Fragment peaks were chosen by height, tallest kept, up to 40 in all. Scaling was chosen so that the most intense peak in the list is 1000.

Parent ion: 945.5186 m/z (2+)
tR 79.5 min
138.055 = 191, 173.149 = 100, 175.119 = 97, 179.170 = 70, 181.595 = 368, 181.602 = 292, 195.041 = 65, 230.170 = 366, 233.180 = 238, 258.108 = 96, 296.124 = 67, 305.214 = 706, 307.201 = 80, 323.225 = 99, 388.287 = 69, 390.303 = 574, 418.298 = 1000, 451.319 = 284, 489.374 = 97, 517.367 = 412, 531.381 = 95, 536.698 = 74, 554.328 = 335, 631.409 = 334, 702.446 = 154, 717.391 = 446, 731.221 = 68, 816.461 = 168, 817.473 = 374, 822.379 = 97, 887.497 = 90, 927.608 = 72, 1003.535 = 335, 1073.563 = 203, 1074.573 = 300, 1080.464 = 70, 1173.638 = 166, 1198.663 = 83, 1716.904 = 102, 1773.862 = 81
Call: (+304.21)-LVNADGEAVYCK(+304.21) [very strong, 99%]
Calculated monoisotopic mass: 1889.0214 Da | Precursor error: +0.7 ppm | Explained intensity: 68% | Cleavages seen: 10 of 11 | Taxon: Mus musculus | Measured neutral mass: 1889.023 Da
Peak assignments: y1 +K(+304.21) = 451.319 | y2 +C = 554.328 | y3 +Y = 717.391 | y4 +V = 816.461 | y5 +A = 887.497 | y7 +GE = 1073.563 | b1 +(+304.21)-L = 418.298 | b2 +V = 517.367 | b3 +N = 631.409 | b4 +A = 702.446 | b5 +D = 817.473 | b7 +GE = 1003.535 | b8 +A = 1074.573 | b9 +V = 1173.638 | a1 = 390.303 | a2 = 489.374 | internal-GEA = 258.108 | intact tag = 305.214

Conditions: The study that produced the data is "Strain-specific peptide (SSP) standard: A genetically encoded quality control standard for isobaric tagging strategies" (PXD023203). Source species: Mus musculus. Sample conditions: material: liver; mixed channels: liver from 8 mouse strains (129S1/SvImJ, A/J, C57BL/6J, CAST/EiJ, NOD/ShiLtJ, NZO/HlLtJ, PWK/PhJ, WSB/EiJ). Proteolysis was carried out with trypsin. Fragmentation by HCD; spectra measured on Orbitrap Eclipse.